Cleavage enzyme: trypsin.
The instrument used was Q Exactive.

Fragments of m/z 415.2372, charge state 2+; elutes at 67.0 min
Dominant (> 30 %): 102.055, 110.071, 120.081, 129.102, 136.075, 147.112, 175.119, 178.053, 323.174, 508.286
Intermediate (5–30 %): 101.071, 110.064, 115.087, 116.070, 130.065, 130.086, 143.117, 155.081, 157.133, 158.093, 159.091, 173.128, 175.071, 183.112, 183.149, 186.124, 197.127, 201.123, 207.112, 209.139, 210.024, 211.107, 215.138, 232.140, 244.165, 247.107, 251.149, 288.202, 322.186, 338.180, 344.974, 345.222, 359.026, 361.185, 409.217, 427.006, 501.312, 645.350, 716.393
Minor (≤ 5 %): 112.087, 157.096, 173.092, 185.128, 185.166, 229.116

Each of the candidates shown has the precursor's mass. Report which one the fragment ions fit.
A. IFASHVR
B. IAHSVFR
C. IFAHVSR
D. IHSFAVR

B

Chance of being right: 98%
Labelled peaks: y1 (175.119), y5 (645.350), y5^2 (323.174), b2 (185.128), b3 (322.186), b4 (409.217), b5 (508.286), y1-NH3 (158.093), a2 (157.133), immonium H (110.071), immonium R-NH3 (112.087), immonium F (120.081)